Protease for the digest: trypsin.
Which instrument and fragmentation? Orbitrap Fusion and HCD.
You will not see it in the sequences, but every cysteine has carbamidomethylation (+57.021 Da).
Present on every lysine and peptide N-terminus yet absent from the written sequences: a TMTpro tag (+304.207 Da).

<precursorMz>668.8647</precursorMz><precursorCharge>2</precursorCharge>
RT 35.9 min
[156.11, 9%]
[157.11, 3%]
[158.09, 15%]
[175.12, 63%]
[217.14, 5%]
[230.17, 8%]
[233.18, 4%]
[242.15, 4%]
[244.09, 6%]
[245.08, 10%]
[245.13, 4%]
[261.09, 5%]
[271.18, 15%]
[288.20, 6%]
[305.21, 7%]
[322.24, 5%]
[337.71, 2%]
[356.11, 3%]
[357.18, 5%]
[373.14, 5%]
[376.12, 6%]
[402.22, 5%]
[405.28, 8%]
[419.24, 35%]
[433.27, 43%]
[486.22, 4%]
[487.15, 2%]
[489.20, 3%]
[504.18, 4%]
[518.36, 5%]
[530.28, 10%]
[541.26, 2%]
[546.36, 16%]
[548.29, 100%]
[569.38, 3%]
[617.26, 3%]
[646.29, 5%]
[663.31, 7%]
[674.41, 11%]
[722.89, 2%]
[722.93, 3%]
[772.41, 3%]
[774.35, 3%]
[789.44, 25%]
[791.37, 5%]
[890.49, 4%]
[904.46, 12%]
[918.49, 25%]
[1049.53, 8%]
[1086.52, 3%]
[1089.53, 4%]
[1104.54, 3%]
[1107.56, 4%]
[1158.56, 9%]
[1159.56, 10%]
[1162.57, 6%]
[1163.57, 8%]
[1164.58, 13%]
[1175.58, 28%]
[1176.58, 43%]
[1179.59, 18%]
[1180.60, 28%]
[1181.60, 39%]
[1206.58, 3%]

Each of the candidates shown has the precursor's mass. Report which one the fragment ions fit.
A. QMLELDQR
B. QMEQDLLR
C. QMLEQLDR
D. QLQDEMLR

QLQDEMLR, option D. Matched b and y ions per candidate: 3 for A, 5 for B, 3 for C and 13 for D.

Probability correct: 0.99
Fragment ions:
y4 548.29
y1 175.12
b1 433.27
y3 419.24
b4 789.44
b5 918.49
b2 546.36
y1-NH3 158.09
y2-NH3 271.18
y7 904.46
b3 674.41
y4-H2O 530.28
internal DE 245.08
a1 405.28
b6 1049.53
whole tag 305.21
y5 663.31
internal QD 244.09
y2 288.20
internal DEM 376.12
y5-NH3 646.29
y3-NH3 402.22
internal ML-CO 217.14
y6 791.37
internal LQD 357.18
internal EM 261.09
internal QDE 373.14
a2 518.36
internal ML 245.13
a5 890.49
internal LQ 242.15
internal LQDE 486.22
internal QDEM 504.18
internal DEML 489.20
y6-NH3 774.35
y1-H2O 157.11
b4-NH3 772.41